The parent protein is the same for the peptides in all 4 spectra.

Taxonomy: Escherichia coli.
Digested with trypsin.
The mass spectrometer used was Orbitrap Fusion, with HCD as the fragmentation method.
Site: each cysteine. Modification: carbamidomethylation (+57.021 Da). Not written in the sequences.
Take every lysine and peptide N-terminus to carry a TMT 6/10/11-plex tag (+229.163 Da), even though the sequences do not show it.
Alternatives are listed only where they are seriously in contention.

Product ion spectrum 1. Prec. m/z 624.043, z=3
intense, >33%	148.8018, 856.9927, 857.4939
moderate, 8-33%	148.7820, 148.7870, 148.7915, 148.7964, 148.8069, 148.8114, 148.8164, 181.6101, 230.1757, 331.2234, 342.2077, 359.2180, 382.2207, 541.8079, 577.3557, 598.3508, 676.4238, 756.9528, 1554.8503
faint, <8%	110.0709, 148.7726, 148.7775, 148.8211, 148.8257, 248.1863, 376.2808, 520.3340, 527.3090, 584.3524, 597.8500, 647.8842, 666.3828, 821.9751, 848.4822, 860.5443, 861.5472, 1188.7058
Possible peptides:
1. EPARPMVAIVGGSK (near certain)
Labelled peaks: 331.2234 = a1, 342.2077 = b4 2+, 359.2180 = b1, 376.2808 = y1, 382.2207 = b5-NH3 2+, 520.3340 = y3, 527.3090 = b3, 577.3557 = y4, 597.8500 = b9 2+, 666.3828 = b4-NH3, 676.4238 = y5, 860.5443 = y7

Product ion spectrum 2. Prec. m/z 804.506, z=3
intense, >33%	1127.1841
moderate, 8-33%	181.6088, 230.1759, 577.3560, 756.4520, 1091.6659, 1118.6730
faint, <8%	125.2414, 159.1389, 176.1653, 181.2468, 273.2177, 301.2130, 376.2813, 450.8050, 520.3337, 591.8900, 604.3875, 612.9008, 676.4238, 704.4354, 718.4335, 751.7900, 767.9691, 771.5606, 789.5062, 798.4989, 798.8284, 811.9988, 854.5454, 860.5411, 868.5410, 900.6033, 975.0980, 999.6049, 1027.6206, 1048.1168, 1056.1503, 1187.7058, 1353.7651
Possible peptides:
1. ALKEPARPMVAIVGGSK (near certain)
Labelled peaks: 273.2177 = a1, 301.2130 = b1, 376.2813 = y1, 450.8050 = b4 2+, 520.3337 = y3, 577.3560 = y4, 604.3875 = b7-NH3 2+, 612.9008 = b7 2+, 676.4238 = y5, 704.4354 = y16 3+, 718.4335 = b9-NH3 2+, 756.4520 = y13 2+, 767.9691 = b10-NH3 2+, 771.5606 = b3, 789.5062 = y6, 798.4989 = precursor-H2O 3+, 798.8284 = precursor-NH3 3+, 811.9988 = b11 2+, 860.5411 = y7, 868.5410 = b12 2+, 900.6033 = b4, 975.0980 = b15 2+, 999.6049 = y15 2+, 1056.1503 = y16 2+, 1187.7058 = y10

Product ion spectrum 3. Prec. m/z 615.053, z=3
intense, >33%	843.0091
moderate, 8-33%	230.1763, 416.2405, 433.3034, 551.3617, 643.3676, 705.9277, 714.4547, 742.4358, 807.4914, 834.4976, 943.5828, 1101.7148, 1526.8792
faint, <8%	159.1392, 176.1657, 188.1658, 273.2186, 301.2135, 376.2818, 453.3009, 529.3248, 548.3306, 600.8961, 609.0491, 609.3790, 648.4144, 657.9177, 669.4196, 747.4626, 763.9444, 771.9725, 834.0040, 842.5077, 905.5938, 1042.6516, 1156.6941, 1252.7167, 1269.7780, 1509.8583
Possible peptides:
1. ADLNVPVKDGK (near certain)
Labelled peaks: 273.2186 = a1, 301.2135 = b1, 376.2818 = y1, 416.2405 = b2, 433.3034 = y2, 453.3009 = y4 2+, 529.3248 = b3, 548.3306 = y3, 551.3617 = y6 2+, 600.8961 = y7 2+, 609.0491 = precursor-H2O 3+, 609.3790 = precursor-NH3 3+, 643.3676 = b4, 648.4144 = b8 2+, 657.9177 = y8 2+, 669.4196 = internal PVKD, 705.9277 = b9 2+, 714.4547 = y9 2+, 742.4358 = b5, 771.9725 = y10 2+, 905.5938 = y4, 1101.7148 = y6

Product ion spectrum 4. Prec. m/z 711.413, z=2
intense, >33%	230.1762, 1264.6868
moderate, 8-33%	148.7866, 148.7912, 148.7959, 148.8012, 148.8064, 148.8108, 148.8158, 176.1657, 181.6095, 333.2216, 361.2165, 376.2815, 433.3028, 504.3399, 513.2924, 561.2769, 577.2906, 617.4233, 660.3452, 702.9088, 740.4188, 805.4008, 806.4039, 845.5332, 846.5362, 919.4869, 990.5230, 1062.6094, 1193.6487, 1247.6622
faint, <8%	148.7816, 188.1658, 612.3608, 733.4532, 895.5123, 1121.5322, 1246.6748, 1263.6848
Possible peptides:
1. MTDLDLAGK (near certain)
Labelled peaks: 333.2216 = a1, 361.2165 = b1, 376.2815 = y1, 433.3028 = y2, 504.3399 = y3, 577.2906 = b3, 617.4233 = y4, 702.9088 = precursor-NH3 2+, 805.4008 = b5, 845.5332 = y6

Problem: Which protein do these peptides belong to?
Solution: Phosphoglycerate kinase (pgk, Q8XD03).

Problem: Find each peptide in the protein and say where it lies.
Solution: MTDLDLAGK (6-14), ADLNVPVKDGK (20-30), ALKEPARPMVAIVGGSK (177-193), EPARPMVAIVGGSK (180-193).

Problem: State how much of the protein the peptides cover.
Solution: Sequence coverage is 10% (37 of 387 residues).